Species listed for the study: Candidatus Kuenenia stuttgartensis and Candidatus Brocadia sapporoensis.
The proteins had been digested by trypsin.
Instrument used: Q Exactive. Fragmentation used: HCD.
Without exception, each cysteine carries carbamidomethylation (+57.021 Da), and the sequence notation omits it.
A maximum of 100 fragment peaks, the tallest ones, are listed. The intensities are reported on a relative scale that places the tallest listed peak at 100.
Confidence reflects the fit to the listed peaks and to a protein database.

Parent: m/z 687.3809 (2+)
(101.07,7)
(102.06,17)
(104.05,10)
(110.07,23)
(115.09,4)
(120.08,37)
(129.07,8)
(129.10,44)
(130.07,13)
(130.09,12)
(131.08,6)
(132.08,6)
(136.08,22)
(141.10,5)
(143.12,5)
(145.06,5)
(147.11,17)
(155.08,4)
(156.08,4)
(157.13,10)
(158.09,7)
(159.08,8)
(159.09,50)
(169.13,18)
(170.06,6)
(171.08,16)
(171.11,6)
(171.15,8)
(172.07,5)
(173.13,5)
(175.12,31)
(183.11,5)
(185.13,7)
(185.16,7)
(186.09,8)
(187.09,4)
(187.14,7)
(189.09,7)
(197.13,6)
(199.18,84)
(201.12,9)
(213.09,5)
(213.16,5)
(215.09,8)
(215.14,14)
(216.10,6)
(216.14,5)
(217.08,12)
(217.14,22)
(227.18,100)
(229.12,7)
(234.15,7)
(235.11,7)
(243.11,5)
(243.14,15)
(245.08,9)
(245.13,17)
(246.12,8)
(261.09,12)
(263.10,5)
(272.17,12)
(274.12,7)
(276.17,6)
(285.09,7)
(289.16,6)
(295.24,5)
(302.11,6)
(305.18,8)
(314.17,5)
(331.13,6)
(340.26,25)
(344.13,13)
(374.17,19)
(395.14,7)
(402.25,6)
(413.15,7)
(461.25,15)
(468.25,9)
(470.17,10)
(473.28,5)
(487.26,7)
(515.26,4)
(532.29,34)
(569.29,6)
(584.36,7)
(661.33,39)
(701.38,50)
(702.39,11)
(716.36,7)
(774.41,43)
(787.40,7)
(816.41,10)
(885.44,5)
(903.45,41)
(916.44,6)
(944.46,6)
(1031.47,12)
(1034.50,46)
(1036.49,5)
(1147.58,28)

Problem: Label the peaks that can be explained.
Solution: y1 +R (175.12), y2 +T (276.17), y4 +GQ (461.25), y5 +A (532.29), y6 +E (661.33), y7 +I (774.41), y8 +E (903.45), y9 +M (1034.50), y10 +L (1147.58), b2 +LL (227.18), b3 +L (340.26), y1-NH3 (158.09), y5-NH3 (515.26), y8-H2O (885.44), a2 (199.18), int. IEA (314.17), int. LME (374.17), imm(Q) (101.07), imm(E) (102.06), imm(M) (104.05)

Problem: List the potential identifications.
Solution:
* LLLMEIEAGQTR: 0.99
Another precursor seems to contribute: ASWDEAFTYASK [z=2] - y1 (147.11), b2 (159.08), y2 (234.15), y3 (305.18), y4 (468.25), y5 (569.29), y6 (716.36), y7 (787.40), y9 (1031.47)